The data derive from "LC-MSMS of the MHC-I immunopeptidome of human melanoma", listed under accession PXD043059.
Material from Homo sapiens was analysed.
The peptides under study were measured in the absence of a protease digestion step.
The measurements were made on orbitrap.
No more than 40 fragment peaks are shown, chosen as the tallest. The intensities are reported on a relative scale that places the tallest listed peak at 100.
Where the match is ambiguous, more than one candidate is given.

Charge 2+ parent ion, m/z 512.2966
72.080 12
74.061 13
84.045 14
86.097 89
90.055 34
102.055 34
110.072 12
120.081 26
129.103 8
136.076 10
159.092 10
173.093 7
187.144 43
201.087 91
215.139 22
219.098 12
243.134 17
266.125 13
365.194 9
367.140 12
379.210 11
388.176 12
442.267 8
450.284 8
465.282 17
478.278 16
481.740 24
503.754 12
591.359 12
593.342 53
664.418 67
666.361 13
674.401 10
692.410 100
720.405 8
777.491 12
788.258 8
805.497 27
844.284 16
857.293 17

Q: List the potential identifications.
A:
#1 TLIHQVLEA (high)

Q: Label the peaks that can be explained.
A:
72.080,imm. V
74.061,a1
84.045,imm. E-H2O
86.097,imm. L/I
90.055,y1
102.055,imm. E
110.072,imm. H
187.144,a2
201.087,y2-H2O
215.139,b2
219.098,y2
243.134,internal LE
266.125,internal HQ
365.194,internal HQV
379.210,internal IHQ
465.282,b4
478.278,internal IHQV
593.342,b5
664.418,a6
674.401,b6-H2O
692.410,b6
805.497,b7

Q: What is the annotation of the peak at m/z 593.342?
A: The ion b5 gives the peak at m/z 593.342; it corresponds to the first 5 residues (TLIHQ), charge 1+.

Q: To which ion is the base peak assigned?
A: You are looking at b6 at m/z 692.410, which corresponds to the first 6 residues (TLIHQV), charge 1+.

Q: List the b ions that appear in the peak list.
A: b2, b4, b5, b6 and b7.

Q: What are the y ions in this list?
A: y1 and y2.